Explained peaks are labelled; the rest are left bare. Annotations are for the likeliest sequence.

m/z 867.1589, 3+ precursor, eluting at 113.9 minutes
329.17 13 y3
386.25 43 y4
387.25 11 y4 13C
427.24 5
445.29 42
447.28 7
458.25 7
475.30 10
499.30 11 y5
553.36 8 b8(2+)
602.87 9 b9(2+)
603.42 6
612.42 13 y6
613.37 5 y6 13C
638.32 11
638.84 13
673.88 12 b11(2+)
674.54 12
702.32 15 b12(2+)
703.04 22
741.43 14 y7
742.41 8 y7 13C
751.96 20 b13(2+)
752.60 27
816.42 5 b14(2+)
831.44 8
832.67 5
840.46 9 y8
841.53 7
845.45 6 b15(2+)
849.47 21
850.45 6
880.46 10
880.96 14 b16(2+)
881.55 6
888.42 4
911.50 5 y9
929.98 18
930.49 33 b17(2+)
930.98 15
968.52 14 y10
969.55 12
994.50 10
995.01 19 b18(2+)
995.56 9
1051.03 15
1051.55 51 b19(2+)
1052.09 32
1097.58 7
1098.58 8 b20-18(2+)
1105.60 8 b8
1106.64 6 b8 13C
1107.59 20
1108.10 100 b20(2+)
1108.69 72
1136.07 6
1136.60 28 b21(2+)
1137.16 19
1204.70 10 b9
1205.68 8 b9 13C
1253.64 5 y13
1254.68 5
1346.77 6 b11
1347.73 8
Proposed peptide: [TMTpro]-TTVTLDAVVAAGVEGAVELIGPGR 90%
Modifications: a TMTpro tag on the N-terminus
Elemental formula: C108[13C]7H196N28[15N]2O37
Cleavages seen: 13 of 23
Protein match: Uncharacterized protein (KY5_3950, A0A291QBM5)
Residues: 416-439
Residues whose order the peaks leave open: T1-V8, P22-R24

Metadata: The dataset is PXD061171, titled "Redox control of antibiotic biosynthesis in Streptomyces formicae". The sample was taken from Streptomyces formicae. Experimental condition: material: whole-cell biomass; medium: SFM agar; time: 5 days growth. Digest: trypsin. Precursors were fragmented using CID; instrument: Orbitrap Eclipse. Low-resolution MS/MS; allow 0.5 m/z on fragment masses.